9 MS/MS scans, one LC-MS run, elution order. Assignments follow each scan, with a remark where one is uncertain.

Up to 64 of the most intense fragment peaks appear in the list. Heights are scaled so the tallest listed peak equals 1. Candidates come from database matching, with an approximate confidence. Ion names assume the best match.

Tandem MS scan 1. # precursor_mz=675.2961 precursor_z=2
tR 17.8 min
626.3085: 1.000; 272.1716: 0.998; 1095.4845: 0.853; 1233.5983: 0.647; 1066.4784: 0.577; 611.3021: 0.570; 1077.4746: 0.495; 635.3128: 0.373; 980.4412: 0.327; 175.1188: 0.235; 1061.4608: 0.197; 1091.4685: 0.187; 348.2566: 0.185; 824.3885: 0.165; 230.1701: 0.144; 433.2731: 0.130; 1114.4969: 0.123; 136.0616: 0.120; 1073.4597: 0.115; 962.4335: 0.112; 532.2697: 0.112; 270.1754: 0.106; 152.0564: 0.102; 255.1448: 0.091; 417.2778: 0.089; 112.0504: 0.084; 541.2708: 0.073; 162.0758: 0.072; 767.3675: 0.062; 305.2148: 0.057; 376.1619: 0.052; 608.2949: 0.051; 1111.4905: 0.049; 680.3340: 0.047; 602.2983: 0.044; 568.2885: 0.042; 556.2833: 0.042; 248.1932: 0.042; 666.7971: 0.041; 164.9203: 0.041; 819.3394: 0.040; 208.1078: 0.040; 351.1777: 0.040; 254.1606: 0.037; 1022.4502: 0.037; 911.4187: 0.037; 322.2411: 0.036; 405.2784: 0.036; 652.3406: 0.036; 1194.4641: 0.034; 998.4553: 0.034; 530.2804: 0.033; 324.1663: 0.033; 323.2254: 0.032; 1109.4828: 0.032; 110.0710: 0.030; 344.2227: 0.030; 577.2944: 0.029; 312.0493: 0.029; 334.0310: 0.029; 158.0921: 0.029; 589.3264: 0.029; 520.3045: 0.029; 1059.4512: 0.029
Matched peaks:
* 175.1188 = y1 +R
* 272.1716 = y2 +P
* 433.2731 = b1 +(tmtpro)-Q
* 520.3045 = b2 +S
* 680.3340 = b3 +C(cam)
* 767.3675 = b4 +S
* 824.3885 = b5 +G
* 911.4187 = b6 +S
* 158.0921 = y1-17
* 254.1606 = y2-18
* 255.1448 = y2-17
* 819.3394 = y8-98
* 980.4412 = b7-98
* 405.2784 = a1
* 652.3406 = a3
* 626.3085 = precursor-98^2
* 305.2148 = tag ion
What it could be:
1. (tmtpro)-QSC(cam)SGSS(ph)PR, probability 0.99
Monoisotopic mass: 1348.5767 Da; Precursor mass error: +0.7 ppm

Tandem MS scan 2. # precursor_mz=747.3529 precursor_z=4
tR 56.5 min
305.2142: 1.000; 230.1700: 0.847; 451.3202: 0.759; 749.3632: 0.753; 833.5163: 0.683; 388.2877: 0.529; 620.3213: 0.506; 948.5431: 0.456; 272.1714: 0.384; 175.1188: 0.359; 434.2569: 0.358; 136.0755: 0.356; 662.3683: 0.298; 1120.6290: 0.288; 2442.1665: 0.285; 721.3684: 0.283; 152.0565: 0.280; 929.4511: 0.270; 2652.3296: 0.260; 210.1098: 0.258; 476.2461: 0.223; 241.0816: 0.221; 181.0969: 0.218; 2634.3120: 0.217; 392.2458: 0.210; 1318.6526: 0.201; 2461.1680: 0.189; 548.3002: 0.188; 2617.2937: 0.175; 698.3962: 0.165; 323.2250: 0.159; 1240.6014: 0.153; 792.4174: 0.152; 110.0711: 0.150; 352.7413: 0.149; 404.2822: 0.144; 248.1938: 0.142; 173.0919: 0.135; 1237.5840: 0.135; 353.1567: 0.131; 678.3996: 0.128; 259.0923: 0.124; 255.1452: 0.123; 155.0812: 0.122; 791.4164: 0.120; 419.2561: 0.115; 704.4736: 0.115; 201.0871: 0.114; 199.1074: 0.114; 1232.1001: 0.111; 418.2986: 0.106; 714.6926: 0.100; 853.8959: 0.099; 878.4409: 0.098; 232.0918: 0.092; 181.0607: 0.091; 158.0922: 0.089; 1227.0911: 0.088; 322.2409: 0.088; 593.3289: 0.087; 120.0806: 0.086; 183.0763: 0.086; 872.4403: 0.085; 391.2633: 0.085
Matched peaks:
* 175.1188 = y1 +R
* 272.1714 = y2 +P
* 704.4736 = y3 +K(tmtpro)
* 352.7413 = y3^2
* 833.5163 = y4 +E
* 948.5431 = y5 +D
* 392.2458 = b1 +(tmtpro)-S
* 158.0922 = y1-17
* 255.1452 = y2-17
* 1318.6526 = y9-98
* 548.3002 = b3-98
* 120.0806 = F immonium
* 305.2142 = tag ion
What it could be:
1. (tmtpro)-SS(ph)SFSEEK(tmtpro)GES(ph)DDEK(tmtpro)PR, probability 0.50
2. (tmtpro)-SSS(ph)FSEEK(tmtpro)GES(ph)DDEK(tmtpro)PR, probability 0.30
3. (tmtpro)-SSSFS(ph)EEK(tmtpro)GES(ph)DDEK(tmtpro)PR, probability 0.10

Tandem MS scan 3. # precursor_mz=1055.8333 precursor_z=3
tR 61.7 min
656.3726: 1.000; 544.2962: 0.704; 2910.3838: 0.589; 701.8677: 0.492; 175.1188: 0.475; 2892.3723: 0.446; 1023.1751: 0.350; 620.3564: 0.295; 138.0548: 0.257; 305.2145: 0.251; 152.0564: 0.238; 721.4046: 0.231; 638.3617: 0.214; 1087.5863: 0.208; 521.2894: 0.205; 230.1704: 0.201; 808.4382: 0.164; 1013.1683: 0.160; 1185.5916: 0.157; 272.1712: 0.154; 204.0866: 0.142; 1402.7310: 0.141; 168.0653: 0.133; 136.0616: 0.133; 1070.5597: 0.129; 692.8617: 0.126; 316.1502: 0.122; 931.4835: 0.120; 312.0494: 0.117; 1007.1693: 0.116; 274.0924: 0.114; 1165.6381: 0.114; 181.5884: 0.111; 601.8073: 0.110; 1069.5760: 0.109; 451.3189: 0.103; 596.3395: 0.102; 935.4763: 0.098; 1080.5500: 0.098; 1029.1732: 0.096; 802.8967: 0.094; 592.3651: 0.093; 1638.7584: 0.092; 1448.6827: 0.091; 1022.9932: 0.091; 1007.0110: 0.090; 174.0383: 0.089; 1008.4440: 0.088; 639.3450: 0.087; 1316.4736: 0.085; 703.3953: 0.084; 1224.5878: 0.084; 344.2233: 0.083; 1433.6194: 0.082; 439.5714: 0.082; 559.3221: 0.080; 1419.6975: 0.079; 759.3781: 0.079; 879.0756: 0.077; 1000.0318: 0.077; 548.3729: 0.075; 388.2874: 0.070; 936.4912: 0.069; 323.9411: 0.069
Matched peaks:
* 175.1188 = y1 +R
* 559.3221 = y5
* 656.3726 = y6 +P
* 1087.5863 = y10
* 544.2962 = y10^2
* 601.8073 = y11^2 +D
* 1402.7310 = y13 +SL
* 701.8677 = y13^2
* 759.3781 = y14^2 +D
* 802.8967 = y15^2 +S
* 521.2894 = b2 +(tmtpro)-SE
* 620.3564 = b3 +V
* 721.4046 = b4 +T
* 808.4382 = b5 +S
* 936.4912 = b6 +Q
* 1080.5500 = b8 +SG
* 638.3617 = y6-18
* 639.3450 = y6-17
* 1069.5760 = y10-18
* 1070.5597 = y10-17
* 1185.5916 = y11-17
* 692.8617 = y13-18^2
* 1022.9932 = y20-98^2
* 1224.5878 = y24-98^2
* 703.3953 = b4-18
* 592.3651 = a3
* 1023.1751 = precursor-98^3
* 316.1502 = int DSL
* 305.2145 = tag ion
What it could be:
1. (tmtpro)-SEVTSQSGLS(ph)NSSDSLDSSTRPPSVTR, probability 0.50
2. (tmtpro)-SEVTSQSGLSNS(ph)SDSLDSSTRPPSVTR, probability 0.40

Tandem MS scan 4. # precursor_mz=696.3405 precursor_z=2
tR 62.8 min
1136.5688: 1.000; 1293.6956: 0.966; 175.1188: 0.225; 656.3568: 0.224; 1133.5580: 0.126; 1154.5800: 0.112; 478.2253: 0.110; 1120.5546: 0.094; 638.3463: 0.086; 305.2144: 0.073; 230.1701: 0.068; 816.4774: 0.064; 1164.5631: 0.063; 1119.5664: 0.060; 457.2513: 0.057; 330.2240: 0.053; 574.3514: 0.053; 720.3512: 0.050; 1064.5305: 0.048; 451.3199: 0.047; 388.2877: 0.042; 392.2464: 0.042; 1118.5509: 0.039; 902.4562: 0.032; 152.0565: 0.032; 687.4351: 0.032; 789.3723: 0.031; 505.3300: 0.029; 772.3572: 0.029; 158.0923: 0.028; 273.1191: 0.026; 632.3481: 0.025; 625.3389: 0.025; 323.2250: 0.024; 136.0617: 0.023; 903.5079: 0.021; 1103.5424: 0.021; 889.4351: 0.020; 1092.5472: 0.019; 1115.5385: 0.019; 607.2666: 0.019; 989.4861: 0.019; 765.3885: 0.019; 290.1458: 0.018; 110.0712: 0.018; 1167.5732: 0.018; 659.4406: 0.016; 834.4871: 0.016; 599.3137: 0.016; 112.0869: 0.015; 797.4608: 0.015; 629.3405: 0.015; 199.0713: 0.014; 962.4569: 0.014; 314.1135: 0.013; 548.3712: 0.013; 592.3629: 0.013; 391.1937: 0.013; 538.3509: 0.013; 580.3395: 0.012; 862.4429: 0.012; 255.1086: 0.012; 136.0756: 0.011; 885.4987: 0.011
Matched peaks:
* 175.1188 = y1 +R
* 290.1458 = y2 +D
* 391.1937 = y3 +T
* 478.2253 = y4 +S
* 607.2666 = y5 +E
* 720.3512 = y6 +L
* 392.2464 = b1 +(tmtpro)-S
* 505.3300 = b2 +L
* 158.0923 = y1-17
* 273.1191 = y2-17
* 789.3723 = y7-98
* 902.4562 = y8-98
* 574.3514 = b3-98
* 687.4351 = b4-98
* 816.4774 = b5-98
* 903.5079 = b6-98
* 112.0869 = R-17 immonium
* 305.2144 = tag ion
What it could be:
1. (tmtpro)-SLS(ph)LESTDR, probability 0.99
Monoisotopic mass: 1390.6666 Da; Precursor mass error: -0.1 ppm

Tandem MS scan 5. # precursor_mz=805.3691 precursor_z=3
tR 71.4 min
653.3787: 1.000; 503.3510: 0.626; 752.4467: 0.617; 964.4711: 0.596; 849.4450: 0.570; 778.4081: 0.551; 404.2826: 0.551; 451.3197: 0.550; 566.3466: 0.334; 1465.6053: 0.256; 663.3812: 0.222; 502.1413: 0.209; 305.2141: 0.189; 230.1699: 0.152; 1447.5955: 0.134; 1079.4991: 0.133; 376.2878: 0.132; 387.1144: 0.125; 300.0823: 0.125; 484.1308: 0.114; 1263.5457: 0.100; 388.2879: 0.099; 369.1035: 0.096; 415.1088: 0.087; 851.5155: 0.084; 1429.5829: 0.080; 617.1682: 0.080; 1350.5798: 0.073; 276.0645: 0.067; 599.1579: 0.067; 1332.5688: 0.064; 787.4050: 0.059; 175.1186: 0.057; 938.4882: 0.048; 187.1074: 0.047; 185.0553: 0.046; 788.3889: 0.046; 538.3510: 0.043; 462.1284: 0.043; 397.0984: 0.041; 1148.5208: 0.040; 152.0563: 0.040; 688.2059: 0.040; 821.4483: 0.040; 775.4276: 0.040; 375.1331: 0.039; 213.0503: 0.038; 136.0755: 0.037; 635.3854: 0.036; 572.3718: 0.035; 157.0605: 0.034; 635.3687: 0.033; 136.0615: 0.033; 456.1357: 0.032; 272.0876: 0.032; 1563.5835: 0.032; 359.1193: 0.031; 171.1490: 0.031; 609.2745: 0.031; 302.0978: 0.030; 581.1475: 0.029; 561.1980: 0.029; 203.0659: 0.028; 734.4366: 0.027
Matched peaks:
* 451.3197 = y1 +K(tmtpro)
* 566.3466 = y2 +D
* 653.3787 = y3 +S
* 752.4467 = y4 +V
* 851.5155 = y5 +V
* 404.2826 = b1 +(tmtpro)-V
* 503.3510 = b2 +V
* 663.3812 = b3 +C(cam)
* 778.4081 = b4 +D
* 849.4450 = b5 +A
* 964.4711 = b6 +D
* 1079.4991 = b7 +D
* 1563.5835 = b11
* 635.3687 = y3-18
* 734.4366 = y4-18
* 1148.5208 = b8-98
* 1263.5457 = b9-98
* 1350.5798 = b10-98
* 1465.6053 = b11-98
* 376.2878 = a1
* 635.3854 = a3
* 821.4483 = a5
* 185.0553 = int DS-18
* 187.1074 = int VS
* 203.0659 = int DS
* 276.0645 = int C(cam)D
* 302.0978 = int DAD
* 375.1331 = int VC(cam)D
* 462.1284 = int C(cam)DAD
* 305.2141 = tag ion
What it could be:
1. (tmtpro)-VVC(cam)DADDS(ph)DSDVVSDK(tmtpro), probability 0.65
2. (tmtpro)-VVC(cam)DADDSDS(ph)DVVSDK(tmtpro), probability 0.30

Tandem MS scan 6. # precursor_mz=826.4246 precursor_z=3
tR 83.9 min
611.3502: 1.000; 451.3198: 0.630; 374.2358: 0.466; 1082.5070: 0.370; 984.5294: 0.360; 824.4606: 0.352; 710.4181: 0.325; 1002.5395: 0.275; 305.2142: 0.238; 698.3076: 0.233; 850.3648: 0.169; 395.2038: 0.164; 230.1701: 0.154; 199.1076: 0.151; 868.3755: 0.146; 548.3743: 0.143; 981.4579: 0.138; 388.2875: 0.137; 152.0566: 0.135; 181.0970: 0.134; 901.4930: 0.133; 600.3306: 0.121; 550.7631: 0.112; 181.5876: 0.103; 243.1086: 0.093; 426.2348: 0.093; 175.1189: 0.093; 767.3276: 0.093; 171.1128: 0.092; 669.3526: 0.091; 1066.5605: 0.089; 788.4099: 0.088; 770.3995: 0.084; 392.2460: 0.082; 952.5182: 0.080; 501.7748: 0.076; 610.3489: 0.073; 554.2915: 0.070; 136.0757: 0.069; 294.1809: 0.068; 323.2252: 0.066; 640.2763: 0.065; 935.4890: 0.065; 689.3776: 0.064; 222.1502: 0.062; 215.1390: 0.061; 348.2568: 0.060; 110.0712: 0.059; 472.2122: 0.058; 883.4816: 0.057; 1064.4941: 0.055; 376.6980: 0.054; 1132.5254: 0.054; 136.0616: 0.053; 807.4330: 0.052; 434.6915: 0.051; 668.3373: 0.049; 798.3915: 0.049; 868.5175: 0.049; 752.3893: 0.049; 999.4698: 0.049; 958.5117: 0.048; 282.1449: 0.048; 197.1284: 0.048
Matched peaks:
* 451.3198 = y1 +K(tmtpro)
* 611.3502 = y2 +C(cam)
* 710.4181 = y3 +V
* 824.4606 = y4 +N
* 952.5182 = y5 +Q
* 1066.5605 = y6 +N
* 689.3776 = y9^2 +PTL
* 669.3526 = y15^3
* 472.2122 = b1 +(tmtpro)-S(ph)
* 698.3076 = b3 +PE
* 999.4698 = b6 +STL
* 807.4330 = y4-17
* 935.4890 = y5-17
* 600.3306 = b3-98
* 767.3276 = b4-18
* 788.4099 = b5-98
* 868.3755 = b5-18
* 901.4930 = b6-98
* 981.4579 = b6-18
* 1002.5395 = b7-98
* 1082.5070 = b7-18
* 171.1128 = int TP-28
* 181.0970 = int TP-18
* 197.1284 = int TL-18
* 199.1076 = int TP
* 215.1390 = int TL
* 243.1086 = int NQ
* 426.2348 = int PTLN
* 554.2915 = int PTLNQ
* 668.3373 = int PTLNQN
* 305.2142 = tag ion
What it could be:
1. (tmtpro)-S(ph)PESTLTPTLNQNVC(cam)K(tmtpro), probability 0.99
Monoisotopic mass: 2476.2530 Da; Precursor mass error: -0.4 ppm

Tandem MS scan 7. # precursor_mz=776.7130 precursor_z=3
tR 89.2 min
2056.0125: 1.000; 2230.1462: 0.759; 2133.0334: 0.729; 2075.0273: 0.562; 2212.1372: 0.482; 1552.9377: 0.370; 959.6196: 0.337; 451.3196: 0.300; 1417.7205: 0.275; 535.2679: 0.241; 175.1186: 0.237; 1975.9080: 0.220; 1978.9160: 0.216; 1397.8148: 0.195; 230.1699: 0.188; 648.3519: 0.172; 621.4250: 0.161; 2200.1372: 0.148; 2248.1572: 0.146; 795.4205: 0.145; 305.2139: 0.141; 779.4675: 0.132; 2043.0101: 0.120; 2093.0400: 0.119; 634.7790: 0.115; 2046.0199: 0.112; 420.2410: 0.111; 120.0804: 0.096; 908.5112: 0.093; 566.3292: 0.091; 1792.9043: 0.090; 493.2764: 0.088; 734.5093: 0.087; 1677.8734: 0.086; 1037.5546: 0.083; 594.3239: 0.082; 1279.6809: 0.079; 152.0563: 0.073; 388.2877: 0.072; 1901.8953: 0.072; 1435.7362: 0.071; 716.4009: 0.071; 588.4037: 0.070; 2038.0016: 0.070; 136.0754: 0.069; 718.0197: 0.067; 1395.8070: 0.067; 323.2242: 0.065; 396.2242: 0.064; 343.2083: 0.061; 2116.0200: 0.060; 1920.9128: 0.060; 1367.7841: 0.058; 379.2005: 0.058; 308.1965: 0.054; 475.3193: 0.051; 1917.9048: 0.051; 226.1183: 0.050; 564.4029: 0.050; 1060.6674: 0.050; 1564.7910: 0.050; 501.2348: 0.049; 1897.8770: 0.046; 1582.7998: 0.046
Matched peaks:
* 175.1186 = y1 +R
* 779.4675 = y4 +GK(tmtpro)D
* 908.5112 = y5 +E
* 1037.5546 = y6 +E
* 1279.6809 = y8 +LE
* 420.2410 = b1 +(tmtpro)-D
* 535.2679 = b2 +D
* 648.3519 = b3 +I
* 795.4205 = b4 +F
* 1435.7362 = y10-98
* 1582.7998 = y11-98
* 120.0804 = F immonium
* 305.2139 = tag ion
What it could be:
1. (tmtpro)-DDIFSS(ph)LEEEGK(tmtpro)DR, probability 0.55
2. (tmtpro)-DDIFS(ph)SLEEEGK(tmtpro)DR, probability 0.40

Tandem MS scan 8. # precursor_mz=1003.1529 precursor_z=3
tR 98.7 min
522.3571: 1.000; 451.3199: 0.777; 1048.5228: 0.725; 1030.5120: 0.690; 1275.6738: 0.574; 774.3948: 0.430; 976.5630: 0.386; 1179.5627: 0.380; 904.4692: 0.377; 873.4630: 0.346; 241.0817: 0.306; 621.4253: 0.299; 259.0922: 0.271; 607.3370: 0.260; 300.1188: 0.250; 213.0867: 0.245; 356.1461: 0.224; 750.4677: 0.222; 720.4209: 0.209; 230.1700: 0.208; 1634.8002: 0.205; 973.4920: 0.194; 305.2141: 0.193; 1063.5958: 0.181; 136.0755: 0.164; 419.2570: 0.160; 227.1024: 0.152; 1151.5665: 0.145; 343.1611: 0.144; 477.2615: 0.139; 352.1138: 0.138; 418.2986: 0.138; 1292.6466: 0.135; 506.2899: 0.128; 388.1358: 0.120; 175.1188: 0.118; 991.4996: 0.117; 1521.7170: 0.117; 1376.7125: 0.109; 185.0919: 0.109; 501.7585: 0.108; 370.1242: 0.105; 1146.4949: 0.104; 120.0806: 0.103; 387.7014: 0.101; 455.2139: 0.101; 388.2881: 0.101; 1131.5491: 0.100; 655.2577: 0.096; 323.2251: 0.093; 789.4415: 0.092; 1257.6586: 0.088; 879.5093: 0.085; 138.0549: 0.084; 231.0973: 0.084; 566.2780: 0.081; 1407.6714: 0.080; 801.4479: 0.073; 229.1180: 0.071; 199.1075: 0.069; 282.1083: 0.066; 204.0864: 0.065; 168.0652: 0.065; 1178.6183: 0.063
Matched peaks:
* 451.3199 = y1 +K(tmtpro)
* 522.3571 = y2 +A
* 621.4253 = y3 +V
* 750.4677 = y4 +E
* 879.5093 = y5 +E
* 976.5630 = y6 +P
* 1063.5958 = y7 +S
* 1178.6183 = y8 +D
* 1275.6738 = y9 +P
* 419.2570 = b1 +(tmtpro)-N
* 506.2899 = b2 +S
* 607.3370 = b3 +T
* 720.4209 = b4 +L
* 1146.4949 = b8
* 1257.6586 = y9-18
* 789.4415 = b5-98
* 904.4692 = b6-98
* 991.4996 = b7-98
* 1048.5228 = b8-98
* 1179.5627 = b9-98
* 1292.6466 = b10-98
* 1407.6714 = b11-98
* 1521.7170 = b12-98
* 1634.8002 = b13-98
* 185.0919 = int SP
* 199.1075 = int PE-28
* 213.0867 = int PD
* 227.1024 = int PE
* 229.1180 = int ID
* 231.0973 = int EE-28
* 241.0817 = int EE-18
* 259.0922 = int EE
* 282.1083 = int PDS-18
* 300.1188 = int PDS
* 343.1611 = int IDN
* 356.1461 = int PEE
* 455.2139 = int PEEV
* 655.2577 = int PDSPEE
* 305.2141 = tag ion
What it could be:
1. (tmtpro)-NSTLS(ph)DSGMIDNLPDSPEEVAK(tmtpro), probability 0.95
Monoisotopic mass: 3006.4390 Da; Precursor mass error: -0.7 ppm

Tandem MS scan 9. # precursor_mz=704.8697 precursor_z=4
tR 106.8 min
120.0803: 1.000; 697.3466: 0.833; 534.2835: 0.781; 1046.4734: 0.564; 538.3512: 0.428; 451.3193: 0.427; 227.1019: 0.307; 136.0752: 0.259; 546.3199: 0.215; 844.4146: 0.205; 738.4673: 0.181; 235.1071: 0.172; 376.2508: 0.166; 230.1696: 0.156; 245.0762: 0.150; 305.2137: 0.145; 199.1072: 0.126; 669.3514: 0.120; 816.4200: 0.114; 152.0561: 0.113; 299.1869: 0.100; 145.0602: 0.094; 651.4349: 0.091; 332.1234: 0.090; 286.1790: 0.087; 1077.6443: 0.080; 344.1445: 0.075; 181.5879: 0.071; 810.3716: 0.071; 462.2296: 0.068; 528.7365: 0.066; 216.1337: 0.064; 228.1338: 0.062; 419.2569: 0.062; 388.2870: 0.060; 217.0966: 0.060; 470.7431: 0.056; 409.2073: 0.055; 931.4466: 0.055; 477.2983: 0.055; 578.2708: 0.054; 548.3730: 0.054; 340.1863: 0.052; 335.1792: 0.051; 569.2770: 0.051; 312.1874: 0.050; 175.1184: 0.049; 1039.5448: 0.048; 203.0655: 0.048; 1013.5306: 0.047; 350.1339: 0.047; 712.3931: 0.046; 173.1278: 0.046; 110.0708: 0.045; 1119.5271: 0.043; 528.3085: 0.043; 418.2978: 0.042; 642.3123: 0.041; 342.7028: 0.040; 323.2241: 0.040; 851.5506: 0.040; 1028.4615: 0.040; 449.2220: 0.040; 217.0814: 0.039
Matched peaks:
* 451.3193 = y1 +K(tmtpro)
* 538.3512 = y2 +S
* 651.4349 = y3 +L
* 738.4673 = y4 +S
* 851.5506 = y5 +I
* 1077.6443 = y7 +PE
* 376.2508 = b1 +(tmtpro)-A
* 477.2983 = b2 +T
* 546.3199 = b3-98
* 810.3716 = b5-18
* 305.2137 = tag ion
What it could be:
1. (tmtpro)-ATS(ph)PSNNVDEVQIPEISLSK(tmtpro), probability 0.85
2. anything else, probability 0.15
Monoisotopic mass: 2815.4502 Da; Precursor mass error: -0.2 ppm

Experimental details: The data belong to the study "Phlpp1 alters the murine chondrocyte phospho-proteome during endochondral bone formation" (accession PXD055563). The sample material stems from Mus musculus. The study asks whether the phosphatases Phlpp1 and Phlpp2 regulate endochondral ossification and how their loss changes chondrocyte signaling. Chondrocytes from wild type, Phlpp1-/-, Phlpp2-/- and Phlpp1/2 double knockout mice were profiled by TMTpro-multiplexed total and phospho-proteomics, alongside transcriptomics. Experimental condition: material: chondrocytes; extract: phosphopeptide enriched (Fe-NTA); fraction: 10. Digestion enzyme: trypsin. Measured on Orbitrap Fusion Lumos.